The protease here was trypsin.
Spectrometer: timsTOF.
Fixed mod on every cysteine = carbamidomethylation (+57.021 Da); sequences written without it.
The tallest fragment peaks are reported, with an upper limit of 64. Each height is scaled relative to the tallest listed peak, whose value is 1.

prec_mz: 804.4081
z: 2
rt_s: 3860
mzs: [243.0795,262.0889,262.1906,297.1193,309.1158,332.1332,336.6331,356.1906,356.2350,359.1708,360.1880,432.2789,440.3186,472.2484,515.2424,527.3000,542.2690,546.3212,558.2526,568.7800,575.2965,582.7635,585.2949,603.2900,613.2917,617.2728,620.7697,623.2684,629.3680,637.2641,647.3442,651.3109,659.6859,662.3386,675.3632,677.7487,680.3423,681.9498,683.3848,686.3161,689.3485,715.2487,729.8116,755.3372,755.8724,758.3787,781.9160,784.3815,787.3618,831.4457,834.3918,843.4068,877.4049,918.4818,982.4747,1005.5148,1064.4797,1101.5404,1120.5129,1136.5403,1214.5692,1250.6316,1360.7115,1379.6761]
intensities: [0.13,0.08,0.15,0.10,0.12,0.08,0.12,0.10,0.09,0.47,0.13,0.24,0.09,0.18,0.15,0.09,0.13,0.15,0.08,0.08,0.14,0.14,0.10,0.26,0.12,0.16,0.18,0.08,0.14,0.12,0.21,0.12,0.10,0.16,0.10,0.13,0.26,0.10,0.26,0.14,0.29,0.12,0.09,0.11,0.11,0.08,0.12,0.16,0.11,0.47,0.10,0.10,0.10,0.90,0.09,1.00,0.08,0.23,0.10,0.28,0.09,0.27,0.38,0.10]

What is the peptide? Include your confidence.
VMQLMSSGVENALTK
Estimated probability: 0.99
Next best: nothing close

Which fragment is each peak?
b3 at 359.1708, y4 at 432.2789, b4 at 472.2484, y5 at 546.3212, y11^2+ at 568.7800, a5 at 575.2965, b5 at 603.2900, y6 at 675.3632, y13-H2O^2+ at 680.3423, y13^2+ at 689.3485, y8 at 831.4457, y9 at 918.4818, y10 at 1005.5148, y11 at 1136.5403

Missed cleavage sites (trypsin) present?
No site was missed.

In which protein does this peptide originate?
Perilipin-2 (PLIN2, Q9TUM6), residues 168 to 182 (not unique: other genes encoding it, 4).